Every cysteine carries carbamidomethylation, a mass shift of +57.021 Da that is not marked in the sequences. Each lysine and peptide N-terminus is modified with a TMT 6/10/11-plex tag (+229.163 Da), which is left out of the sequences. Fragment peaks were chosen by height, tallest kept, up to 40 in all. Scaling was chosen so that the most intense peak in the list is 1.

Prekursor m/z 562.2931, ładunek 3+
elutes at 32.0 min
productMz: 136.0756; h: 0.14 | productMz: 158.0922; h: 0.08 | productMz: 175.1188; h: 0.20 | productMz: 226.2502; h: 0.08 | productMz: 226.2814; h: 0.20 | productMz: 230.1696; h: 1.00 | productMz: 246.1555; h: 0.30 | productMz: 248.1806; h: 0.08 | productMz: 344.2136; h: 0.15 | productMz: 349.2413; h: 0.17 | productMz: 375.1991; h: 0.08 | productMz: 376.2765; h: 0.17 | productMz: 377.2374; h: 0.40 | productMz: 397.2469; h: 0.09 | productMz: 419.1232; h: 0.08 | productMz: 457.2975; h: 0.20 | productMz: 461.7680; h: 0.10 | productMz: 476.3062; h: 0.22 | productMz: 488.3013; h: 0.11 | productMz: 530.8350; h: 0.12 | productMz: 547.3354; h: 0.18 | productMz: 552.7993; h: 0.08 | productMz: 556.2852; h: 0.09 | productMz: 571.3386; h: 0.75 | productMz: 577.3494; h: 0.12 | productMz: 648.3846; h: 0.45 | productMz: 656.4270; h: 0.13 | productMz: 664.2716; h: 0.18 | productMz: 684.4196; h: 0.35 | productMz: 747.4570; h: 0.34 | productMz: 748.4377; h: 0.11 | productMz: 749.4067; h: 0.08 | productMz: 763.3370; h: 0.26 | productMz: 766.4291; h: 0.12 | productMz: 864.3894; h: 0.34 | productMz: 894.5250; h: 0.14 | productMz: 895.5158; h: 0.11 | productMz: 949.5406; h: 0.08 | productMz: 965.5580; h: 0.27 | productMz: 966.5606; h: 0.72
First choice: NLNLHTVCEEAR [confident]
Mods: only the fixed ones; Chemical formula: C67[13C]4H118N21[15N]O23S; Precursor error: +0.5 ppm; Matched intensity: 48%; Backbone bonds with an ion: 10 of 11; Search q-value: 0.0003; Source protein: Lipoyl synthase, mitochondrial (LIAS, O43766); Protein's organism: Homo sapiens; Neutral mass: 1683.857 Da; Residues the ladder does not order: C8-E9
Ions assigned: 175.1188 [y1+]; 246.1555 [y2+]; 375.1991 [y3+]; 664.2716 [y5+]; 763.3370 [y6+]; 864.3894 [y7+]; 344.2136 [b1+]; 457.2975 [b2+]; 571.3386 [b3+]; 684.4196 [b4+]; 461.7680 [b6++]; 158.0922 [y1-NH3+]; 656.4270 [a4+]; 556.2852 [p-H2O+++]; 419.1232 [CEE internal]; 230.1696 [intact tag]

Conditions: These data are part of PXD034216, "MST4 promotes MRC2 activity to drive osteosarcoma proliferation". The sample comes from Homo sapiens. Sample conditions: strain: SaOS-2; material: osteosarcoma cells; tmt mix: MST4 overexpression and empty vector control, three replicates each. The proteins were cleaved with trypsin. The mass spectrometer used was Orbitrap Fusion, with HCD as the fragmentation method.